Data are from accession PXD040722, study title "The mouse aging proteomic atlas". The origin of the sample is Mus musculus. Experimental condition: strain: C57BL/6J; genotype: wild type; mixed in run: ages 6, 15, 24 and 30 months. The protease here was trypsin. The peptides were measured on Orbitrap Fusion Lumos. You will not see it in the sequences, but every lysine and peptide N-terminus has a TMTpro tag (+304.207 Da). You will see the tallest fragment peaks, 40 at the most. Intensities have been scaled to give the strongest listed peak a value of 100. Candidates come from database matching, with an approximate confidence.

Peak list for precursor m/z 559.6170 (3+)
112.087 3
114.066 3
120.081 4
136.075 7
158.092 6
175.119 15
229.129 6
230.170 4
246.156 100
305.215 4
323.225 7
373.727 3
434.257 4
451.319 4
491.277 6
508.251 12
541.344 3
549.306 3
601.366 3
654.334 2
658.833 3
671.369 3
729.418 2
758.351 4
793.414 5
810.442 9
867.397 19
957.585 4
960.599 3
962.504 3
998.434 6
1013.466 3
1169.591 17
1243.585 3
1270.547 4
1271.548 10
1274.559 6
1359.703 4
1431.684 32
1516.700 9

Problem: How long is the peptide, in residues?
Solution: It contains 11 residues.

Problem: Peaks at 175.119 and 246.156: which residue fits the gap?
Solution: They sit 71.037 apart, and that matches alanine (A) (residue mass 71.037).

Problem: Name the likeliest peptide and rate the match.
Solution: EGYRPFDFDAR
Chance of being right: 99%

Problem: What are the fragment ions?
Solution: 112.087 -> imm R-NH3; 120.081 -> imm F; 136.075 -> imm Y; 158.092 -> y1-NH3+; 175.119 -> y1+; 229.129 -> y2-NH3+; 246.156 -> y2+; 305.215 -> cleaved tag; 434.257 -> b1+; 491.277 -> b2+; 508.251 -> y4+; 654.334 -> b3+; 658.833 -> b8++; 793.414 -> b4-NH3+; 810.442 -> b4+; 867.397 -> y7+; 1169.591 -> b7+; 1243.585 -> y10+; 1431.684 -> b9+

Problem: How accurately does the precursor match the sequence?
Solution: We calculate m/z 559.6166, so the error is +0.8 ppm.